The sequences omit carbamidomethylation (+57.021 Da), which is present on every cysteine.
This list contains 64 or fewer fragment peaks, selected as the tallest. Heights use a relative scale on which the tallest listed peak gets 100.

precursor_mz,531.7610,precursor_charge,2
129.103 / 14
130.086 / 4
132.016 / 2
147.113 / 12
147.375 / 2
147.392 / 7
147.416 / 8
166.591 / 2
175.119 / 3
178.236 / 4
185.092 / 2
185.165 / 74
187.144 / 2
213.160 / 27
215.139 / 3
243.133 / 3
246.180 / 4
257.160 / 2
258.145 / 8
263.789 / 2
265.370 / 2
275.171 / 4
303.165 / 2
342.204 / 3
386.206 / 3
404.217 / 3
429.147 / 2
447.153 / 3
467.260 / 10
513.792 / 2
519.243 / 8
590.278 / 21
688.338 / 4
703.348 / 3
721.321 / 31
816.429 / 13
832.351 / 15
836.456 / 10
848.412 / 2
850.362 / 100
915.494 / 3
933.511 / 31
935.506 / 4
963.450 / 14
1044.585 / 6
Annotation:
147.11	y(1)+
275.17	y(2)+
404.22	y(3)+
519.24	y(4)+
590.28	y(5)+
721.32	y(6)+
850.36	y(7)+
963.45	y(8)+
213.16	b(2)+
342.20	b(3)+
129.10	y(1)-H2O+
130.09	y(1)-NH3+
257.16	y(2)-H2O+
258.15	y(2)-NH3+
386.21	y(3)-H2O+
832.35	y(7)-H2O+
185.17	a(2)+
215.14	int(IE-CO)
243.13	int(IE)
447.15	int(EMAD)
Proposed sequence: VIEMADEQK (99%)
Calculated mass: 1061.5063 Da
Precursor mass error: +1.1 ppm
Bond coverage: 8 of 8
From protein: Uncharacterized protein LOC113496466 (LOC113496466, A0A7E5VT78)
Order not shown by the fragments: none

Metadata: Organisms in this study: Spodoptera frugiperda and Trichoplusia ni. The sample: strain: High Five; material: cells; extract: tryptic peptides, high pH reversed-phase prefractionated; method: MaxQuant Andromeda peak list, HCD FTMS. Digest: trypsin. Fragment peaks have been charge-reduced to 1+ wherever their charge could be determined.